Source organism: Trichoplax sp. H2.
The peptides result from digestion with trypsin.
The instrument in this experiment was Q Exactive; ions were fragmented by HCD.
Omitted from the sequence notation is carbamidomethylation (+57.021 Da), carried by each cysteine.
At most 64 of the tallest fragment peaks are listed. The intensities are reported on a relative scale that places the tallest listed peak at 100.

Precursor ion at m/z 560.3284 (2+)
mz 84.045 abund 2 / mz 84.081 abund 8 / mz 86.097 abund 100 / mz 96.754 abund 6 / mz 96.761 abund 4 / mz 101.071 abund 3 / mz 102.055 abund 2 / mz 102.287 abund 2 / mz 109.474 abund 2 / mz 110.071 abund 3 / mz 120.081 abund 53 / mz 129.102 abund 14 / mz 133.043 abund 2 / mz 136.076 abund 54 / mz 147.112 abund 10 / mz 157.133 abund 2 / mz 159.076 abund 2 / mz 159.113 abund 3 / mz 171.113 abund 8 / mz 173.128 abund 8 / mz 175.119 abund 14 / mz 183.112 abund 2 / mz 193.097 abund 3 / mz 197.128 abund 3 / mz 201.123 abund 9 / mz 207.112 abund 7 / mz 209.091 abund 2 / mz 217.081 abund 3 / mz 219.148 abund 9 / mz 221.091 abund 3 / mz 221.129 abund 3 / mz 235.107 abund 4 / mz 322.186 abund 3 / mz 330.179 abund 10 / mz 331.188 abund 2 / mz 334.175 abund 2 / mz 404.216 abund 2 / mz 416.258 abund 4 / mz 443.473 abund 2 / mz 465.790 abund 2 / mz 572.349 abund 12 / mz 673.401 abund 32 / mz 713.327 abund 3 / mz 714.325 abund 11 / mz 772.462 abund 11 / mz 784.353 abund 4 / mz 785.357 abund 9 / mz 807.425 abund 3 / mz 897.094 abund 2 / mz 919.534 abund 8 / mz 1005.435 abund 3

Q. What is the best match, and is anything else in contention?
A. LSFVTGVIQR - 0.99

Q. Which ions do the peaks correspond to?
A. 84.05 Q-NH3 immonium; 86.10 L/I immonium; 101.07 Q immonium; 120.08 F immonium; 159.08 int. TG; 173.13 a2; 175.12 y1; 183.11 b2-H2O; 201.12 b2; 207.11 int. SF-CO; 235.11 int. SF; 330.18 b3-H2O; 334.18 int. SFV; 416.26 y3; 572.35 y5; 673.40 y6; 772.46 y7; 919.53 y8